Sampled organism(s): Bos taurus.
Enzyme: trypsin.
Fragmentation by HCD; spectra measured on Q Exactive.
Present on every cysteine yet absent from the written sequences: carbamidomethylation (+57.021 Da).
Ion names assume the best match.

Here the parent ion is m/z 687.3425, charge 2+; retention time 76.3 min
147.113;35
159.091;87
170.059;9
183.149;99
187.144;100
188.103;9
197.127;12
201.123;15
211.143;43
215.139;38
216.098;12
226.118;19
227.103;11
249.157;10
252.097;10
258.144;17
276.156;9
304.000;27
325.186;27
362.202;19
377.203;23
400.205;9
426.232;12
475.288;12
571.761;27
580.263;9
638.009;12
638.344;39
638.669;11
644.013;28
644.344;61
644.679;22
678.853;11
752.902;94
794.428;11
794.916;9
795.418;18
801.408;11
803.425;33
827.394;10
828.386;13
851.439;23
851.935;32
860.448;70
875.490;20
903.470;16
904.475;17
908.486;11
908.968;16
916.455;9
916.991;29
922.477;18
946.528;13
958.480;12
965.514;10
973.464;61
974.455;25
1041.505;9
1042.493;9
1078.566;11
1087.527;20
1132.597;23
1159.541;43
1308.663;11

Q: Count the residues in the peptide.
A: Length: 11 residues.

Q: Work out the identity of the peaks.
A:
147.113 y1 +K
362.202 y3 +NT
475.288 y4 +I
638.344 y5 +Y
801.408 y6 +Y
973.464 y8 +GD
1159.541 y9 +W
215.139 b2 +TL
571.761 y9-NH3 2+
197.127 b2-H2O
187.144 a2
159.091 W immonium

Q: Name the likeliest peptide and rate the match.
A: TLWGDYYINTK (99%)

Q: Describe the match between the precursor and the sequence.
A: We calculate m/z 687.3404, so the error is +3.0 ppm.

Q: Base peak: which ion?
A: m/z 187.144 is identified as a2, representing the first 2 residues (TL), charge 1+, minus CO.

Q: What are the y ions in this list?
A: y1, y3, y4, y5, y6, y8 and y9.